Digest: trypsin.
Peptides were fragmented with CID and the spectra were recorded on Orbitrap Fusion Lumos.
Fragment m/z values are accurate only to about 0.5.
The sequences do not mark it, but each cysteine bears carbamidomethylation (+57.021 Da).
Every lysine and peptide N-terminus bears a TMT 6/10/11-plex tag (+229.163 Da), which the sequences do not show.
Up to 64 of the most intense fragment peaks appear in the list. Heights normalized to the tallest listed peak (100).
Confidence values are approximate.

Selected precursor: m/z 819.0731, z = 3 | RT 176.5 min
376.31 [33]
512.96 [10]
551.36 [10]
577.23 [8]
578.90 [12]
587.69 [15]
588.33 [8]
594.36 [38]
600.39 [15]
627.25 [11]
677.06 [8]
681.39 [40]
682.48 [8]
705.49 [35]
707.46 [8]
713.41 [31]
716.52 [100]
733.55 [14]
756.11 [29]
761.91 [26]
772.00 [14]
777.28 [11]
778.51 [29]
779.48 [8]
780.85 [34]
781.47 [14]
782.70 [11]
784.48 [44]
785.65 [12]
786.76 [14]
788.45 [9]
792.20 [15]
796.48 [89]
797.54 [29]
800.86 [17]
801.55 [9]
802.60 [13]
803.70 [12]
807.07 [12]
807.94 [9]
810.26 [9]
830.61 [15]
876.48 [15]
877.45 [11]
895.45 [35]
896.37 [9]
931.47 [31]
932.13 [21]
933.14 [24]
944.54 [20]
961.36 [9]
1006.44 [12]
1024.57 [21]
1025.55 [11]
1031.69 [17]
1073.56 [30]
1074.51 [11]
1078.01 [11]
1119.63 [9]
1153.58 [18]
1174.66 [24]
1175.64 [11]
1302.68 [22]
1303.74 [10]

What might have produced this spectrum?
QLELACETQEEVDSW[Dioxidation]K
Estimated probability: 90%

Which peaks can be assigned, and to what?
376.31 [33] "y1"
512.96 [10] "y6²⁺"
551.36 [10] "unknown"
577.23 [8] "unknown"
578.90 [12] "b8-H2O²⁺"
587.69 [15] "unknown"
588.33 [8] "unknown"
594.36 [38] "y2"
600.39 [15] "b3"
627.25 [11] "unknown"
677.06 [8] "unknown"
681.39 [40] "y3"
682.48 [8] "y3 isotope"
705.49 [35] "unknown"
707.46 [8] "b10-H2O²⁺"
713.41 [31] "b4"
716.52 [100] "b10²⁺"
733.55 [14] "unknown"
756.11 [29] "unknown"
761.91 [26] "unknown"
772.00 [14] "b11-H2O²⁺"
777.28 [11] "unknown"
778.51 [29] "unknown"
779.48 [8] "unknown"
780.85 [34] "b11²⁺"
781.47 [14] "unknown"
782.70 [11] "unknown"
784.48 [44] "b5"
785.65 [12] "b5 isotope"
786.76 [14] "unknown"
788.45 [9] "unknown"
792.20 [15] "unknown"
796.48 [89] "y4"
797.54 [29] "y4 isotope"
800.86 [17] "unknown"
801.55 [9] "unknown"
802.60 [13] "unknown"
803.70 [12] "unknown"
807.07 [12] "unknown"
807.94 [9] "unknown"
810.26 [9] "unknown"
830.61 [15] "b12²⁺"
876.48 [15] "unknown"
877.45 [11] "unknown"
895.45 [35] "y5"
896.37 [9] "y5 isotope"
931.47 [31] "b14²⁺"
932.13 [21] "unknown"
933.14 [24] "unknown"
944.54 [20] "b6"
961.36 [9] "unknown"
1006.44 [12] "unknown"
1024.57 [21] "y6"
1025.55 [11] "y6 isotope"
1031.69 [17] "b15-H2O²⁺"
1073.56 [30] "b7"
1074.51 [11] "b7 isotope"
1078.01 [11] "unknown"
1119.63 [9] "unknown"
1153.58 [18] "y7"
1174.66 [24] "b8"
1175.64 [11] "b8 isotope"
1302.68 [22] "b9"
1303.74 [10] "b9 isotope"

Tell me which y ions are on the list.
y1, y2, y3, y4, y5, y6 and y7.

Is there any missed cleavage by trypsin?
The peptide contains none.

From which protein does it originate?
Dynamin-1 (Dnm1, P39053), residues 602 to 617.